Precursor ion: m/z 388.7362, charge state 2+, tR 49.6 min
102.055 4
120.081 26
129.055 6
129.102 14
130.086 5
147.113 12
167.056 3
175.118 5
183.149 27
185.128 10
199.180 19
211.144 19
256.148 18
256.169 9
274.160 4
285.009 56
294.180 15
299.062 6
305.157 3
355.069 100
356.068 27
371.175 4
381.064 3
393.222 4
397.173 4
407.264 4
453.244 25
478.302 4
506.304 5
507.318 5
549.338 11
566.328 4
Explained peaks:
183.149  a2
211.144  b2
185.128  y1
566.328  y5
407.264  b4
478.302  b5
Proposed sequence: IPVPANR[Label:13C(6)15N(4)], probability 50%; alternatively LPGKSFK, probability 10%; alternatively something unlisted, probability 40%
Precursor neutral mass: 775.458 Da

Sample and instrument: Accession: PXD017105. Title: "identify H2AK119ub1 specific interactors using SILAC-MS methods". The sample was taken from Homo sapiens. Conditions of this sample: strain: HEK293T; material: nuclear extract pull-down; extract: mononucleosome pull-down, in-gel digest; bait: H2AK119ub1 mononucleosome and unmodified H2A mononucleosome mixed. Digestion of the proteins employed trypsin. Fragment spectra were generated by HCD and measured on Q Exactive.